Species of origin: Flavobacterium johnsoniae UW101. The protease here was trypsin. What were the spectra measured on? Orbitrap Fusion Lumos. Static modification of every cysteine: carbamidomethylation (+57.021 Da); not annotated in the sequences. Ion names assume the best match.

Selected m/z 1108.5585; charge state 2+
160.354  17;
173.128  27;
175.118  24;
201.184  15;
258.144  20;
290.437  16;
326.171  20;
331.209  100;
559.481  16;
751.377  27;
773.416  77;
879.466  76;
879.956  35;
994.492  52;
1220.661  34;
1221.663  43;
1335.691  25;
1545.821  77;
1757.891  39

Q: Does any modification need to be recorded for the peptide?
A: Negative.

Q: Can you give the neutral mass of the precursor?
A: Computed: 2215.102 Da. Method: (m/z − 1.00728) × 2.

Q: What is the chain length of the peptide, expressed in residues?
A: 21 residues.

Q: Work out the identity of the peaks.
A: a2 at 173.128, y1 at 175.118, b3 at 258.144, int DPL at 326.171, y3 at 331.209, y7 at 751.377, y14^2+ at 773.416, y8 at 879.466, y9 at 994.492, y11 at 1220.661, y11 isotope at 1221.663, y12 at 1335.691, y14 at 1545.821, y16 at 1757.891

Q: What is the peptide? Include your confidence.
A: SLGNSPDPLDLIDKFSADGVR (99%)

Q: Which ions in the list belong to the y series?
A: y1, y3, y7, y8, y9, y11, y12, y14 and y16.

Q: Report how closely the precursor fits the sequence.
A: Since the calculated m/z is 1108.5633, the error works out to -4.3 ppm.